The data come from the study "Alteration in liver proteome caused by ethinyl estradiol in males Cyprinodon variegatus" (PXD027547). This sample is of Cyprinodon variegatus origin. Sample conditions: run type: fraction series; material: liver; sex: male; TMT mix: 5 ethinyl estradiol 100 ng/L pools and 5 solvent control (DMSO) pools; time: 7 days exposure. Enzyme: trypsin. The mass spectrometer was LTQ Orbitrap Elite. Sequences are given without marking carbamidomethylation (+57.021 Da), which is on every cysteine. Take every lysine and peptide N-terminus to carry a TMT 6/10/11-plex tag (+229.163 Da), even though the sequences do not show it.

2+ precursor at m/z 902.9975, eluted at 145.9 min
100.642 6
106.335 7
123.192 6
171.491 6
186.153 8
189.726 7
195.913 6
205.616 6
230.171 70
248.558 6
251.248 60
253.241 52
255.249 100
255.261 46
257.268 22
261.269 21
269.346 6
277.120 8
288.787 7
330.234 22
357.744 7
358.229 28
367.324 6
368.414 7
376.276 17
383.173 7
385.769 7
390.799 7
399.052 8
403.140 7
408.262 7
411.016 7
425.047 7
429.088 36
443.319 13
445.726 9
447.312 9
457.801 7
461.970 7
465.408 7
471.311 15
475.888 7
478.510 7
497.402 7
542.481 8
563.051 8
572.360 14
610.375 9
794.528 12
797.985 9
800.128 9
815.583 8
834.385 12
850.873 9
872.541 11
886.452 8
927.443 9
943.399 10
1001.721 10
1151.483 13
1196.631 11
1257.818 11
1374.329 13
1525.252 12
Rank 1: QLTFEAFEYAK (0.90)
Elemental formula: C80[13C]8H131N15[15N]2O23 | Monoisotopic mass: 1803.9813 Da | Precursor mass error: -0.5 ppm | Intensity explained: 21% | Protein match: Regulator of microtubule dynamics protein 1 (A0A3Q2DIT2) | Taxon: Cyprinodon variegatus | Measured neutral mass: 1803.980 Da | Order not fixed by the main ion series: F4-E8
Identified fragments: 376.276 (y1), 447.312 (y2), 610.375 (y3), 358.229 (b1), 471.311 (b2), 572.360 (b3), 330.234 (a1), 443.319 (a2), 230.171 (cleaved tag)